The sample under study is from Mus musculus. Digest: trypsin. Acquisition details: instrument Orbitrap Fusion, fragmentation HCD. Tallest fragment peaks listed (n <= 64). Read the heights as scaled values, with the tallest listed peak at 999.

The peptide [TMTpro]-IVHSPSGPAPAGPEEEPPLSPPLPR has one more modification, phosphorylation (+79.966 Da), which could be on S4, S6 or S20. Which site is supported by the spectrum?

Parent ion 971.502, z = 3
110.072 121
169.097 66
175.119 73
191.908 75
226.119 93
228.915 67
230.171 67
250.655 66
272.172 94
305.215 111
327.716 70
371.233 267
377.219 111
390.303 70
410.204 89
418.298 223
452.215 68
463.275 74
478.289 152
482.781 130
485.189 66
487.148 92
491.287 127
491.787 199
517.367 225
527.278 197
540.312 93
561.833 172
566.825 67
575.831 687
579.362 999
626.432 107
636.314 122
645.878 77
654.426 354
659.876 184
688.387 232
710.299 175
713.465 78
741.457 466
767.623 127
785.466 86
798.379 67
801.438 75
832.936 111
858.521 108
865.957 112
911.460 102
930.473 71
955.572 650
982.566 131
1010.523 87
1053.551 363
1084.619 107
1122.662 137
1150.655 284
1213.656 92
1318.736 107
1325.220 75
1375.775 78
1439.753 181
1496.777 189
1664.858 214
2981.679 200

What is seen for b9²⁺ at 575.831, y9 at 1053.551 and b9 at 1150.655 fits S20 and does not fit S6. Judged by b9²⁺ at 575.831, b4 at 741.457 and y9 at 1053.551, the fit is to S20 and not to S4. Result: site S20, [TMTpro]-IVHSPSGPAPAGPEEEPPLS[Phospho]PPLPR.

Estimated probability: 0.99
Ions assigned: y5 579.362; b9²⁺ 575.831; y9-H3PO4 955.572; b4 741.457; y9 1053.551; b3 654.426; b9 1150.655; b4²⁺ 371.233; b12²⁺ 688.387; b2 517.367; b1 418.298; y16-H3PO4 1664.858; b7²⁺ 491.787; y9²⁺ 527.278; y14-H3PO4 1496.777; b11²⁺ 659.876; y13-H3PO4 1439.753; y9-H3PO4²⁺ 478.289; a9 1122.662; b7 982.566; b7-H2O²⁺ 482.781; immonium H 110.072; b15²⁺ 865.957; intact tag 305.215; y16-H3PO4²⁺ 832.936; y8-H3PO4 858.521; a3 626.432; y10-H3PO4 1084.619; b11 1318.736; y2 272.172; b8²⁺ 540.312; int. GPA 226.119; y11-H3PO4 1213.656; int. PSGPA 410.204; b12 1375.775; a4 713.465; b14²⁺ 801.438; b6²⁺ 463.275; y1 175.119; b16²⁺ 930.473; a1 390.303; b3²⁺ 327.716; int. PAGPE 452.215; b9-H2O²⁺ 566.825; int. PA 169.097; int. PEEE 485.189